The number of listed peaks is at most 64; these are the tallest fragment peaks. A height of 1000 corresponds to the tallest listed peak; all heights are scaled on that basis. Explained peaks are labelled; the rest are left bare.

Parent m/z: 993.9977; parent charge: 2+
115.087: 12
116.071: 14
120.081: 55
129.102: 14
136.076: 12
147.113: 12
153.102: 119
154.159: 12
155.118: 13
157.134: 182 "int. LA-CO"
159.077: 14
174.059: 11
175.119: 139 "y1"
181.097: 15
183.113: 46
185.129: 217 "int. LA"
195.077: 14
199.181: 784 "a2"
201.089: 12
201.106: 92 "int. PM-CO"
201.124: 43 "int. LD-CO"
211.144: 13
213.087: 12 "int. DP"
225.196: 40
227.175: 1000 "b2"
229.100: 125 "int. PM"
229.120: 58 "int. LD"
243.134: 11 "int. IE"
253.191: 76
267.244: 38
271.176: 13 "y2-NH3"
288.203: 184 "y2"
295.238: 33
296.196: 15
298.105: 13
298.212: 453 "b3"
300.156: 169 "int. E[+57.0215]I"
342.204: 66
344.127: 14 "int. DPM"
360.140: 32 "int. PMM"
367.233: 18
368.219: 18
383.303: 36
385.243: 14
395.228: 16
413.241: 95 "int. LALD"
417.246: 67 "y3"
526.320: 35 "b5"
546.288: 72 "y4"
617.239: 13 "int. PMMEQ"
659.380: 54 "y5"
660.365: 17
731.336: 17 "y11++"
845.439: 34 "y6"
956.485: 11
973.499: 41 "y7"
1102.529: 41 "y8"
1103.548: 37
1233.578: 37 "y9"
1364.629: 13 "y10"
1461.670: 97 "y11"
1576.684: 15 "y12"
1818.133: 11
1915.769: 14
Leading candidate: LLALDPMMEQE[+57.0215]IEEIR, 90%
Calculated monoisotopic mass: 1985.9802 Da
Explained intensity: 83%
Bond coverage: 14 of 15
Source protein: Serine/threonine-protein kinase 4 (STK4, Q13043)
Species: Homo sapiens
Neutral mass: 1985.981 Da

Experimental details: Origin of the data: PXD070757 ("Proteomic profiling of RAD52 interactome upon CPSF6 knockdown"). Sample: Homo sapiens. Recorded for this sample: strain: HEK293T; material: cells; genotype: control shRNA; treatment: RAD52-FLAG bait; extract: anti-FLAG immunoprecipitation. Enzyme used for proteolysis: trypsin. Setup: Q Exactive, HCD.